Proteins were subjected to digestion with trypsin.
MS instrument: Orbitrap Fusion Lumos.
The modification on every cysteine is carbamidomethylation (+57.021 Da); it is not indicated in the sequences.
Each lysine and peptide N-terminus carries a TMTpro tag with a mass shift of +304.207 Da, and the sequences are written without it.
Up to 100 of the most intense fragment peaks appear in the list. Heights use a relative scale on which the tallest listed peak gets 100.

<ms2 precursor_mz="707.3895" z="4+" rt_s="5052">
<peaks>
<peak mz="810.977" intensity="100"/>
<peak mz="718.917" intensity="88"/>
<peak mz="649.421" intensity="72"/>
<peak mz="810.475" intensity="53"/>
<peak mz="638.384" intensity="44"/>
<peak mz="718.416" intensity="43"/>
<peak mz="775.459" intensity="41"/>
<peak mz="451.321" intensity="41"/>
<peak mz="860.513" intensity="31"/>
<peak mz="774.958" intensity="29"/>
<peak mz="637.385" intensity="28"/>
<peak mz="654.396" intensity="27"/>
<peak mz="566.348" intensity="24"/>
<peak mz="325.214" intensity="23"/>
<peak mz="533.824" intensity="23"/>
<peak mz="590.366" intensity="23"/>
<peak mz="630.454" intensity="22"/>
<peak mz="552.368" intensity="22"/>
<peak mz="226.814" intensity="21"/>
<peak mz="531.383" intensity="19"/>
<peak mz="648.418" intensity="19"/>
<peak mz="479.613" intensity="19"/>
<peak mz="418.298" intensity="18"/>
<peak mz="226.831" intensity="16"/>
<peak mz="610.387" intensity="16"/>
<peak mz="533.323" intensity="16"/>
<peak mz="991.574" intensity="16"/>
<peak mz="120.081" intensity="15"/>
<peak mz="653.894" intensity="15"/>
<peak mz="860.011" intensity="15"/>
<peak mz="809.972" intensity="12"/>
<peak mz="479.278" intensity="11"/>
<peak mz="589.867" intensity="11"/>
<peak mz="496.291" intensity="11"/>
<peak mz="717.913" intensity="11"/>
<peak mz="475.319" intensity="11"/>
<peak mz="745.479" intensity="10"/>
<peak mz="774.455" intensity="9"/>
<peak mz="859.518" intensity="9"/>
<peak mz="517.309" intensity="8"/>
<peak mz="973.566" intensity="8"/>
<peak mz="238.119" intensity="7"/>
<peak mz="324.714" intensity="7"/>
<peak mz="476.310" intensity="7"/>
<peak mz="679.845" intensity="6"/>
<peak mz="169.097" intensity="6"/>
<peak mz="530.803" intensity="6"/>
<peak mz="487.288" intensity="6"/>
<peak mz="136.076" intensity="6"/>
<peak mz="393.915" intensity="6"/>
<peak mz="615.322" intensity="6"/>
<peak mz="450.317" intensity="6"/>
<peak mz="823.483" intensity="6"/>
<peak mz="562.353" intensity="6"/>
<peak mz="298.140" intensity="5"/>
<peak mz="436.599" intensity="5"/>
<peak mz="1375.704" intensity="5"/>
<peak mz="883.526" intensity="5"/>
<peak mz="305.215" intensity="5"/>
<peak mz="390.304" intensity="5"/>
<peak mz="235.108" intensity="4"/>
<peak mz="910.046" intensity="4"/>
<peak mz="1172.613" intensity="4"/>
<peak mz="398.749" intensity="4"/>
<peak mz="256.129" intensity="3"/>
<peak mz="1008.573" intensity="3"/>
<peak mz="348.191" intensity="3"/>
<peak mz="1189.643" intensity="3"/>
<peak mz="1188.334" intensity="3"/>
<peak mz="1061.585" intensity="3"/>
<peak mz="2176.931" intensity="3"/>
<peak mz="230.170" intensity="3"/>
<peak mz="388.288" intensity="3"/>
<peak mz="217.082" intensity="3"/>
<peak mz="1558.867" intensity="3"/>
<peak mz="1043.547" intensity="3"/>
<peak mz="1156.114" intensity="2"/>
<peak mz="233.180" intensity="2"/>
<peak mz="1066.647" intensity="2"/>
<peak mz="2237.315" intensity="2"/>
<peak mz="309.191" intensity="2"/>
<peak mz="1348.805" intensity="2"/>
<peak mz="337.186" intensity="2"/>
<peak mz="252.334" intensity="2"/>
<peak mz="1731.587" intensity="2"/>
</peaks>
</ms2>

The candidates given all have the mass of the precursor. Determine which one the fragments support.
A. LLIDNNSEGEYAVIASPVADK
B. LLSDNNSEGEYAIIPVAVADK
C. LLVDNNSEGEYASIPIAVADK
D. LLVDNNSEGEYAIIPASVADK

Best fit: D
b and y ions with a match: 7 for A, 5 for B, 11 for C and 14 for D.

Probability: 99%
Marked peaks:
| m/z | ion |
|---|---|
| 136.076 | immonium Y |
| 238.119 | internal-PAS-H2O |
| 256.129 | internal-PAS |
| 305.215 | cleaved tag |
| 348.191 | internal-YAI |
| 390.304 | a1 |
| 418.298 | b1 |
| 451.321 | y1 |
| 487.288 | y7-H2O²⁺ |
| 496.291 | y7²⁺ |
| 531.383 | b2 |
| 566.348 | y2 |
| 630.454 | b3 |
| 637.385 | y3 |
| 717.913 | y11-NH3²⁺ |
| 745.479 | b4 |
| 823.483 | y5 |
| 859.518 | b5 |
| 973.566 | b6 |
| 991.574 | y7 |
| 1172.613 | b8-NH3 |
| 1189.643 | b8 |
| 1375.704 | b10 |